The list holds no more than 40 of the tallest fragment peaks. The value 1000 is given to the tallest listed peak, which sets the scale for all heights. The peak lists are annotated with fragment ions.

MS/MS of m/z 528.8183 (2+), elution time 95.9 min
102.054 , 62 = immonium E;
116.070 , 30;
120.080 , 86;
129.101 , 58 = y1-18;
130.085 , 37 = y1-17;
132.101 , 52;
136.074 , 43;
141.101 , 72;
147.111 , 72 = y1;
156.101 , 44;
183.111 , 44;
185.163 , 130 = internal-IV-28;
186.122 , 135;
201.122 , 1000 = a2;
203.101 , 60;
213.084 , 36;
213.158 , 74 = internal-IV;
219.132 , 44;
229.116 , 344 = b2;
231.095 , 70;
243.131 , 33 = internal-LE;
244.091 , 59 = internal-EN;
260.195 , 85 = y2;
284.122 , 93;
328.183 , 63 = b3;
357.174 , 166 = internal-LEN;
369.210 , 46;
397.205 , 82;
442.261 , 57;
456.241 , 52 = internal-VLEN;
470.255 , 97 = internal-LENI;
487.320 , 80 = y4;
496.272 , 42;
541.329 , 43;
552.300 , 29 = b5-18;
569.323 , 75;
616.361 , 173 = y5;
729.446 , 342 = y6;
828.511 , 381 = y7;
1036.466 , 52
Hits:
1) DIVLENIIK	high
PTMs: none
Chemical formula: C48H85N11O15
Calculated mass: 1055.6227 Da
Matched intensity: 73%
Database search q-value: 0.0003
From protein: Uncharacterized protein (GXM18_07540, A0ABX6J8Y2)
Position in protein: 27-35
Observed mass: 1055.622 Da

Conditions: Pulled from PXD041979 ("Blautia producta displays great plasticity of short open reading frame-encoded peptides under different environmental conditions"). Biological source: Blautia producta ATCC 27340 = DSM 2950. Cells were lysed by freeze-thaw in guanidine buffer. Large proteins were depleted by ACN precipitation with NaCl/TFA (acidic) or TEAB (basic). Samples were trypsin-digested for bottom-up C18 nanoLC-MS/MS (Q Exactive Plus, DDA HCD) or run intact by top-down C4 LC-FAIMS-MS/MS (Orbitrap Fusion Lumos). The proteins were cleaved with trypsin. Fragmentation used: HCD.